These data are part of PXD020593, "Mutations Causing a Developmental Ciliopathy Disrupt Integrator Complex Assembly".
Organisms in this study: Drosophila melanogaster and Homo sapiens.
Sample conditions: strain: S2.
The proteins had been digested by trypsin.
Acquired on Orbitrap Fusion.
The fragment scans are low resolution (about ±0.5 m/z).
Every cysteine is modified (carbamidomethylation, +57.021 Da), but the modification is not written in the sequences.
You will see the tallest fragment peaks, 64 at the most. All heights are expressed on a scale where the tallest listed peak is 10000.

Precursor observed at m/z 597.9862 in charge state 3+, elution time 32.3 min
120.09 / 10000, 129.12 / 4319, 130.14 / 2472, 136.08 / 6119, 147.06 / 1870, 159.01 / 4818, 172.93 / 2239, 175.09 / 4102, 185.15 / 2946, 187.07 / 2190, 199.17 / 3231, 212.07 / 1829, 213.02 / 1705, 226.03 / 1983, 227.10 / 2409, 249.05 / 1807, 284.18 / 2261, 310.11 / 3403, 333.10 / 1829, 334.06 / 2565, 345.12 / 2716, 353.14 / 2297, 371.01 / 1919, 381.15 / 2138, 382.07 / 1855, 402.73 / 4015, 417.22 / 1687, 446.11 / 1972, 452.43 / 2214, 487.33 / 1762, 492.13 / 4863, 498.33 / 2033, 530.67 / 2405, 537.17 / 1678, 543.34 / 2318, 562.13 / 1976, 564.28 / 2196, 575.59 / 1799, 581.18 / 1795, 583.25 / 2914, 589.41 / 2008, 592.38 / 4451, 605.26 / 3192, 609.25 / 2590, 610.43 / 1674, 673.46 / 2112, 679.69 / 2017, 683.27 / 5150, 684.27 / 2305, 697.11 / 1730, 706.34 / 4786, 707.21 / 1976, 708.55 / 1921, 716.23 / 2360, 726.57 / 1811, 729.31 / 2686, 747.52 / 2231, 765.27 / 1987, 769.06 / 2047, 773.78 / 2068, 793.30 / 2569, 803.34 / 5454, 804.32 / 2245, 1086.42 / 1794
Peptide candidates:
* FQGLYPPDAPTLGFIR (prob. 0.99)
Molecular formula: C86H126N20O22
Calculated mass: 1790.9356 Da
Intensity explained: 32%
Cleavages seen: 7 of 15
Protein match: DNA repair protein complementing XP-C cells homolog (Xpc, Q24595)
Protein's organism: Drosophila melanogaster
Neutral mass: 1790.937 Da
Residues whose order the peaks leave open: F1-G3, P6-P10, G13-I15
Peak labels: 120.09 -> Imm-F; 136.08 -> Imm-Y; 175.09 -> y1+; 333.10 -> b3+; 417.22 -> y3-H2O+; 446.11 -> b4+; 492.13 -> y4+; 592.38 -> y11++; 605.26 -> y5+; 609.25 -> b5+; 706.34 -> y6+; 707.21 -> y6+ isotope; 803.34 -> b7+ or y7+; 1086.42 -> b10+